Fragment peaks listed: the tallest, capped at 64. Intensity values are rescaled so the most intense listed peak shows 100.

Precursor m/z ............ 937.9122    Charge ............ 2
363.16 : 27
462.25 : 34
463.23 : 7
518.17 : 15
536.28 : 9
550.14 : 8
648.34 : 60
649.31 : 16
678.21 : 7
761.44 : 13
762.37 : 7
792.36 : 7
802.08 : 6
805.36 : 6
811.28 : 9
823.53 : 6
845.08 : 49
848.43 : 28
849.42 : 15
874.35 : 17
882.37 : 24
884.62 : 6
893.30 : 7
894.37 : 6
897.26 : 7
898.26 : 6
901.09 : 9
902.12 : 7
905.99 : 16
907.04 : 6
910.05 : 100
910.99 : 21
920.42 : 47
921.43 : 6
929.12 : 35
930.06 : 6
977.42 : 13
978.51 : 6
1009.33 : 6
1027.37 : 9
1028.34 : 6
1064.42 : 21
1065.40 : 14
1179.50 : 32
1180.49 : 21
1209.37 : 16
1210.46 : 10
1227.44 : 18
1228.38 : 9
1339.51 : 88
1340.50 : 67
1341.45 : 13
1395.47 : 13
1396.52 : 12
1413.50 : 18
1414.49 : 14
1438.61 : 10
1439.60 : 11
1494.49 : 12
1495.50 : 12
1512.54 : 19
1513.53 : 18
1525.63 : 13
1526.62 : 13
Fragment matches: 363.16 = y3; 462.25 = y4; 463.23 = y4 iso1; 518.17 = b5-H2O; 536.28 = b5; 648.34 = y5; 649.31 = y5 iso1; 678.21 = b6-H2O; 761.44 = y6; 762.37 = y6 iso1; 811.28 = b7; 845.08 = y14++; 848.43 = y7; 849.42 = y7 iso1; 898.26 = b8; 929.12 = p-H2O++; 977.42 = y8; 978.51 = y8 iso1; 1009.33 = b9-H2O; 1027.37 = b9; 1028.34 = b9 iso1; 1064.42 = y9; 1065.40 = y9 iso1; 1179.50 = y10; 1180.49 = y10 iso1; 1209.37 = b11-H2O; 1210.46 = b11-H2O iso1; 1227.44 = b11; 1228.38 = b11 iso1; 1339.51 = y11; 1340.50 = y11 iso1; 1395.47 = b12-H2O; 1396.52 = b12-H2O iso1; 1413.50 = b12; 1414.49 = b12 iso1; 1438.61 = y12; 1439.60 = y12 iso1; 1494.49 = b13-H2O; 1512.54 = b13; 1513.53 = b13 iso1; 1525.63 = y13; 1526.62 = y13 iso1
Plausible peptides:
* GEYSVC[Carbamidomethyl]DSESLWVTDK (99%)
Calculated mass: 1873.8040 Da; Backbone bonds with an ion: 12 of 15; Neutral mass: 1873.810 Da; Order not shown by the fragments: G1-E2, T14-K16

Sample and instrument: Experimental condition: run type: standard; material: synthetic tryptic peptide pool. Spectra were recorded on Orbitrap Fusion ETD using CID fragmentation. Fragment m/z values are accurate only to about 0.5. Sample: chemically synthesised peptides.